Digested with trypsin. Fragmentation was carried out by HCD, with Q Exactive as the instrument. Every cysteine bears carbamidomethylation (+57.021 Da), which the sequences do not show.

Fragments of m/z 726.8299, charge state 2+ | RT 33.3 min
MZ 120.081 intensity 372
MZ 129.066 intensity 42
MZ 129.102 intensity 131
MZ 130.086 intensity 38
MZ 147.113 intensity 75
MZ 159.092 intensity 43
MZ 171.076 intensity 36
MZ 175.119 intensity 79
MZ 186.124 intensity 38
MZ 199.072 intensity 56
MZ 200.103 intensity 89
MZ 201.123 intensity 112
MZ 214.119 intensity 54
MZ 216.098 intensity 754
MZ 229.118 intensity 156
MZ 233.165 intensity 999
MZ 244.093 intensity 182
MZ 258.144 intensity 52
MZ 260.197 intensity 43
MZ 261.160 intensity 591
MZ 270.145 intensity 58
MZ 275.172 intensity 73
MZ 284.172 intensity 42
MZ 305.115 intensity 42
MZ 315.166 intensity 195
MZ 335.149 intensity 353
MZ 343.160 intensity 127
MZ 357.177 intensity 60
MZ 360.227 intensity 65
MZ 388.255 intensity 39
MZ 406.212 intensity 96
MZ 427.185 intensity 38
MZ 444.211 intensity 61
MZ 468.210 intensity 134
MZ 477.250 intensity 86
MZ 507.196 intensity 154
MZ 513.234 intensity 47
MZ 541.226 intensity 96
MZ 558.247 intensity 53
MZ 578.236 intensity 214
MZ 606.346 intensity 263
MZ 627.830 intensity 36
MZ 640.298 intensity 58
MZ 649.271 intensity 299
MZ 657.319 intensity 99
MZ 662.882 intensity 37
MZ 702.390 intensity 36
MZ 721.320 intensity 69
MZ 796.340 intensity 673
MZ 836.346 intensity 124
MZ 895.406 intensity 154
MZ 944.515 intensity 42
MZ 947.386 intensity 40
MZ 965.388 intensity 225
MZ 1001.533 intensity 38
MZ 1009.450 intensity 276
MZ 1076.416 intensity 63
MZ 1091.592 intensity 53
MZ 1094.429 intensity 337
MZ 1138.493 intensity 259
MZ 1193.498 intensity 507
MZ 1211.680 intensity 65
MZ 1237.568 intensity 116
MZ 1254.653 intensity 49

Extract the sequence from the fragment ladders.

Precursor record: m/z 726.8299 | charge 2+ | neutral mass 1451.645 Da.

y series read C-terminus first; origin at water plus a proton (19.018):
y1 175.119: +156.101 = R
y2 335.149: +160.030 = C(+57.02)
y4 507.196: +172.047 = a gap that may be D + G (this step gives no order)
y5 578.236: +71.040 = A
y6 649.271: +71.035 = A
y7 796.340: +147.069 = F
y8 895.406: +99.066 = V
y9 1009.450: +114.044 = N
y10 1138.493: +129.043 = E
y11 1237.568: +99.075 = V
From the last y ion to the whole peptide (MH+): 215.08 = a gap that may be N + T, or Q + S (this step gives no order)

We read the b series from the N-terminus, starting from a proton (1.007):
b2 216.098: +215.091 = a gap that may be N + T, or Q + S (this step gives no order)
b3 315.166: +99.068 = V
b4 444.211: +129.045 = E
b5 558.247: +114.036 = N
b6 657.319: +99.072 = V

That gives <gap 215.091>VENVFAA<gap 172.047>CR; these steps do not settle the rest.

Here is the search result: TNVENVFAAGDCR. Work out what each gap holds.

The gap of 215.091 is TN, calculated 215.091.
The gap of 172.047 is GD, calculated 172.048.
Its calculated mass is 1451.646 Da, and the precursor gives 1451.645.

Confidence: 99%
Annotation: imm F at 120.08, int AG at 129.07, y1 at 175.12, int NV-CO at 186.12, b2-NH3 at 199.07, int AAG at 200.10, int VE-CO at 201.12, int NV at 214.12, b2 at 216.10, int VE at 229.12, int EN at 244.09, b3 at 315.17, y2 at 335.15, int NVE at 343.16, b4-NH3 at 427.19, b4 at 444.21, y4 at 507.20, b5-NH3 at 541.23, b5 at 558.25, y5 at 578.24, b6-NH3 at 640.30, y6 at 649.27, b6 at 657.32, y7 at 796.34, y8 at 895.41, y9 at 1009.45, y10 at 1138.49, y11 at 1237.57